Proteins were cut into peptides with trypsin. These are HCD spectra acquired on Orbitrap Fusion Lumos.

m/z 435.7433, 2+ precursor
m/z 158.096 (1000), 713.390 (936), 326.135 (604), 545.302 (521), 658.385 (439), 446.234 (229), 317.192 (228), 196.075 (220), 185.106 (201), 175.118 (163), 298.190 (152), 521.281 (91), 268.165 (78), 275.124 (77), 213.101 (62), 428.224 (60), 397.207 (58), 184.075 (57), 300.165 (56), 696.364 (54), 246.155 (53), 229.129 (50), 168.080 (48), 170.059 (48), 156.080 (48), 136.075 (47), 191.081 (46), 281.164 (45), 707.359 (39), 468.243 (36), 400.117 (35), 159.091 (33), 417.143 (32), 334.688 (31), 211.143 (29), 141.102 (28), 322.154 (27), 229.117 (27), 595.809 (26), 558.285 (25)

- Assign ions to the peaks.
  - 159.091: imm(W)
- 175.118: y1
- 185.106: a1
- 213.101: b1
- 229.129: y2-NH3
- 246.155: y2
- 298.190: a2
- 300.165: y3-NH3
- 317.192: y3
- 428.224: y4-H2O
- 446.234: y4
- 545.302: y5
- 658.385: y6
- 696.364: b6

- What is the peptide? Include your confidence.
  [Delta:H(2)C(2)]-WIVEAAR
Confidence in the match: high
Runners-up: n/a